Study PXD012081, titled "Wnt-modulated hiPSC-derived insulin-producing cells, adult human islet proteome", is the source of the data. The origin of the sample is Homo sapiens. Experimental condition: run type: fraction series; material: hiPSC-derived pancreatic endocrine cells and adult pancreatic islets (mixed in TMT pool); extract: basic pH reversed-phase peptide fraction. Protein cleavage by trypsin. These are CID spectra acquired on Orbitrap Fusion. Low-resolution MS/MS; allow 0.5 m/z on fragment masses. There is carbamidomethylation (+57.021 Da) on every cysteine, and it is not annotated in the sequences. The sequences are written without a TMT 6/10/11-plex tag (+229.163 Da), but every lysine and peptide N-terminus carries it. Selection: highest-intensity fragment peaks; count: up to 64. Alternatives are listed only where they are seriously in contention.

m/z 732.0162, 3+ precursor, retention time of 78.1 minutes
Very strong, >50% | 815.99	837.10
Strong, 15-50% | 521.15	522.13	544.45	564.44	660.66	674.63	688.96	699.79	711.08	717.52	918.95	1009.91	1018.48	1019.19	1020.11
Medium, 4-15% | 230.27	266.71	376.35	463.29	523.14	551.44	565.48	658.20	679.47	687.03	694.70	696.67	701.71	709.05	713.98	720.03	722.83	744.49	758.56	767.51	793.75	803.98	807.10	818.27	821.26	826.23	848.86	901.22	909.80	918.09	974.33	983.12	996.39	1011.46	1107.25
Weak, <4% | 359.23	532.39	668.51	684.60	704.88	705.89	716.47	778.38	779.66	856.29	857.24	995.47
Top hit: unidentified
Observed mass: 2193.027 Da